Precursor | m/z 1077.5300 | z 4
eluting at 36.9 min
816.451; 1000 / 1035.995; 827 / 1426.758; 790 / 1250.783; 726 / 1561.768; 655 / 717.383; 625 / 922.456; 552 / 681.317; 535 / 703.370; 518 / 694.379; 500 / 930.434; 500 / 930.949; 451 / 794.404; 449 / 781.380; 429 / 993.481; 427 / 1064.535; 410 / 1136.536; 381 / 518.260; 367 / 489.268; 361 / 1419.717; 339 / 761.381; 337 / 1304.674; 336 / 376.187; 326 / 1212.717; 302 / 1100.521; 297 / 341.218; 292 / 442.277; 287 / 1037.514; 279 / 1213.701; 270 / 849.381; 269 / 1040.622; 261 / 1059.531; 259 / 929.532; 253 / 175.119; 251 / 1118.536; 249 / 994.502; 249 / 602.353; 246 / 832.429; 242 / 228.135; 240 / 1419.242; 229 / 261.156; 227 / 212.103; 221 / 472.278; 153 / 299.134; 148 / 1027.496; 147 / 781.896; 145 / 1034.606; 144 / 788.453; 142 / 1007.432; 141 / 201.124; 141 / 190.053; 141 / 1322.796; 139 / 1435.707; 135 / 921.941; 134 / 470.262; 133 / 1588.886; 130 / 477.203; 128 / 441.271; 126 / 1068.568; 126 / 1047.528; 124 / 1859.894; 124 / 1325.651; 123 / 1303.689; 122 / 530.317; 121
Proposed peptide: WSPTYDVSSILTSIQSLLDEPNPNSPANSQAAQLYQENK via the M+1 peak 90%
Formula: C188H289N49O67
Cleavages seen: 13 of 38
Measured neutral mass: 4306.091 Da (M+1 peak)
Order taken from the database: W1-V7, S8-I10, L11-D19, P21-N22, P23-S25, P26-Q30, Q36-E37, N38-K39
Peak identities: y2+ = 261.156, internal PNS = 299.134, y4+ = 518.260, y5+ = 681.317, y14++ = 781.380, y6+ = 794.404, b7+ = 849.381, y17-NH3++ = 921.941, y7+ = 922.456, y17++ = 930.434, y8+ = 993.481, y19-NH3++ = 1027.496, y19++ = 1035.995, y9-NH3+ = 1047.528, y9+ = 1064.535, y20++ = 1100.521, b10-H2O+ = 1118.536, b10+ = 1136.536, y14+ = 1561.768, y17+ = 1859.894

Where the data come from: In terms of species, the sample is from Homo sapiens. Experimental condition: run type: fraction series; strain: HEK293; material: cells; fraction: 04. Cleaved with trypsin. How were the ions fragmented? By HCD.